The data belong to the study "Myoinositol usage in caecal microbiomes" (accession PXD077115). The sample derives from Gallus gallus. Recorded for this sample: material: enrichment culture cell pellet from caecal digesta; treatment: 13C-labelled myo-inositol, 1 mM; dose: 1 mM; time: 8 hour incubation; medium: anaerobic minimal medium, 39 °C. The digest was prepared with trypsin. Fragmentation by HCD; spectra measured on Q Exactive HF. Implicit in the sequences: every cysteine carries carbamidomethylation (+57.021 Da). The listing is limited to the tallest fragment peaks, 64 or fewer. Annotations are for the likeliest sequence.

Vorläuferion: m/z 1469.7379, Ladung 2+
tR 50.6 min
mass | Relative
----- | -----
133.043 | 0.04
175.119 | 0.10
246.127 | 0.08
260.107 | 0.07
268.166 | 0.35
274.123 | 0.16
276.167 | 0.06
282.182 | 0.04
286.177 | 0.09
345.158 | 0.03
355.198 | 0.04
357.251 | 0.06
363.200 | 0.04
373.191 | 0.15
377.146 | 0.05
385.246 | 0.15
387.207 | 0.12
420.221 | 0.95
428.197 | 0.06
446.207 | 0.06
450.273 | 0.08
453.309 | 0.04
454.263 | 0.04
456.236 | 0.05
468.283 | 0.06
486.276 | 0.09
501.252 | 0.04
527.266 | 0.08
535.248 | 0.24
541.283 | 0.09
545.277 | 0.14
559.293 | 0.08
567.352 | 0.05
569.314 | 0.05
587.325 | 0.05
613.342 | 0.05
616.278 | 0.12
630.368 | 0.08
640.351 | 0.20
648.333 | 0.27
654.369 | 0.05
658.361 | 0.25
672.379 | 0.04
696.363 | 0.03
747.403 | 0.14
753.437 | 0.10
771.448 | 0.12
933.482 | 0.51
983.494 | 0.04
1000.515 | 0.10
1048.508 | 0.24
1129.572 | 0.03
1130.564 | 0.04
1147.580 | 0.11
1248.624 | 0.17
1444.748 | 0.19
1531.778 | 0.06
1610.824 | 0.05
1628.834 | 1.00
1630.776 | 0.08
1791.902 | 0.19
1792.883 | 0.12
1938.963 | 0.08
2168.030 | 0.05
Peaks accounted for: 133.043 -> imm C(cam), 175.119 -> y1, 246.127 -> internal CL-CO, 260.107 -> internal VC, 268.166 -> b3-H2O, 274.123 -> internal CL, 276.167 -> y2, 286.177 -> b3, 357.251 -> a4, 363.200 -> y3, 373.191 -> internal LVC, 377.146 -> internal NDF, 385.246 -> b4, 387.207 -> internal CLI, 420.221 -> y4, 486.276 -> internal LVCL, 501.252 -> internal CLIN, 527.266 -> b5-H2O, 535.248 -> y5, 545.277 -> b5, 630.368 -> a6, 640.351 -> b6-H2O, 648.333 -> y6, 658.361 -> b6, 747.403 -> y7, 753.437 -> b7-H2O, 771.448 -> b7, 933.482 -> y8, 983.494 -> b9-NH3, 1000.515 -> b9, 1048.508 -> y9, 1129.572 -> b10-H2O, 1130.564 -> b10-NH3, 1147.580 -> b10, 1248.624 -> y11, 1444.748 -> y13, 1531.778 -> y14, 1610.824 -> y15-H2O, 1628.834 -> y15, 1791.902 -> b16, 1938.963 -> y17, 2168.030 -> y19
Rank 1: ATLVCLINDFYPSPVTVDWVIDGSTR 99%
Modified residues: only the fixed ones
Chemical formula: C133H204N32O41S
Cleavages seen: 21 of 25
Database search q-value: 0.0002